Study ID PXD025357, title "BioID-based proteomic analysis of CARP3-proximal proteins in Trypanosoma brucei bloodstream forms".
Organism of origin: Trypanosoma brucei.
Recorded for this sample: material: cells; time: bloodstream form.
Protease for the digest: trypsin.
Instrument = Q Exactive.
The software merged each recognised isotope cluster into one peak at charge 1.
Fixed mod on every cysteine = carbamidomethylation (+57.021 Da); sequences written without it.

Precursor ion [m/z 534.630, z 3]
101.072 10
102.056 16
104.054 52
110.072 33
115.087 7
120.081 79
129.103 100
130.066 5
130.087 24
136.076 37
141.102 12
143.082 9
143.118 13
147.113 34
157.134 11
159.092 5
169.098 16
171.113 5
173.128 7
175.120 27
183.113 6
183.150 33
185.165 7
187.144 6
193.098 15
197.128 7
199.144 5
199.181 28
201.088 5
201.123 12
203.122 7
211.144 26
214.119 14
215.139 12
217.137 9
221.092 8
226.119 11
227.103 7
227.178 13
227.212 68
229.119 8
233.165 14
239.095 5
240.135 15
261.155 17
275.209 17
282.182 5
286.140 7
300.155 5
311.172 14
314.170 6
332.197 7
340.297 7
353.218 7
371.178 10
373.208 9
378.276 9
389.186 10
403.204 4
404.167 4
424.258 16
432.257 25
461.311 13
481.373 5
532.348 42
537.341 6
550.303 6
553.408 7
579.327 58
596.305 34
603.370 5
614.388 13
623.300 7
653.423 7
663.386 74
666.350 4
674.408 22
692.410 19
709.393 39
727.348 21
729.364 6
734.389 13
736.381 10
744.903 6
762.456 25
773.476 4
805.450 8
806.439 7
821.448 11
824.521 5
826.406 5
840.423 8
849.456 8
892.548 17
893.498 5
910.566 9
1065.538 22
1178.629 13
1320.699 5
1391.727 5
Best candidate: LPAAALGDMVMASVKK
Estimated confidence: 0.99
Formula: C70H124N18O20S2 | Monoisotopic mass: 1600.8681 Da | Backbone bonds with an ion: 13 of 15 | Species: Trypanosoma brucei | Order not shown by the fragments: G7-D8, S13-V14
Annotation: {"104.054": "imm M", "129.103": "y1-H2O", "130.087": "y1-NH3", "147.113": "y1", "183.150": "a2", "211.144": "b2", "214.119": "int. AAA", "240.135": "int. PAA", "275.209": "y2", "282.182": "b3", "286.140": "int. LGD", "311.172": "int. PAAA", "332.197": "y6^2", "353.218": "b4", "389.186": "int. VMAS", "424.258": "b5", "461.311": "y4", "532.348": "y5", "537.341": "b6", "663.386": "y6", "709.393": "b8", "736.381": "y15-NH3^2", "744.903": "y15^2", "762.456": "y7", "840.423": "b9", "893.498": "y8", "1065.538": "y10", "1178.629": "y11", "1320.699": "y13", "1391.727": "y14"}